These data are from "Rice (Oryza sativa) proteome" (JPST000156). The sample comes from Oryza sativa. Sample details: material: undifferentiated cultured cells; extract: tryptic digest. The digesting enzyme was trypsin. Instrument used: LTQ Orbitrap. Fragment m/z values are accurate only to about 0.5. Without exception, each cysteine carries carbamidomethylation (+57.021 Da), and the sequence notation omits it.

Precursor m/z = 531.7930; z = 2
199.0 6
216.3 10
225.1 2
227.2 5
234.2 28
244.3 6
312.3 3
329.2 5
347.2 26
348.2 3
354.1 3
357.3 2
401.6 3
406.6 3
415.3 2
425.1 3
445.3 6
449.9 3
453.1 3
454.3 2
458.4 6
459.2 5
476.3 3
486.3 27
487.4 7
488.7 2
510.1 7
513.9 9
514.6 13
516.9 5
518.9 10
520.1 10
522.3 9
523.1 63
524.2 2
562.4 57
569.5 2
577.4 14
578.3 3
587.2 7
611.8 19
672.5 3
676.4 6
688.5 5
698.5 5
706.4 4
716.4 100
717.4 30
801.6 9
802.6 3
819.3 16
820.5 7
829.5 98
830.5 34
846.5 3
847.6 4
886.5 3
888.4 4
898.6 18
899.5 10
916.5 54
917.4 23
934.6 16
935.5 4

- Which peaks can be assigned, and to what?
  234.2: y2, 347.2: y3, 476.3: y4, 577.4: y5, 706.4: y6, 244.3: b2, 357.3: b3, 486.3: b4, 716.4: b6, 829.5: b7, 916.5: b8, 227.2: b2-NH3, 698.5: b6-H2O, 898.6: b8-H2O, 216.3: a2 or y2-H2O, 801.6: y7-H2O or a7, 523.1: precursor-H2O++, 487.4: b4 isotope, 578.3: y5 isotope, 717.4: b6 isotope, 830.5: b7 isotope, 917.4: b8 isotope

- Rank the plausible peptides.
  SRIETELSK [near certain, 99%]

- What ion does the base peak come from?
  m/z 716.4, ion b6, the first 6 residues (SRIETE), charge 1+.

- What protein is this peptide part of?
  14-3-3-like protein GF14-F (GF14F, Q06967), residues 93 to 101.

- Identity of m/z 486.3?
  m/z 486.3 is due to b4, that is, the first 4 residues (SRIE), charge 1+.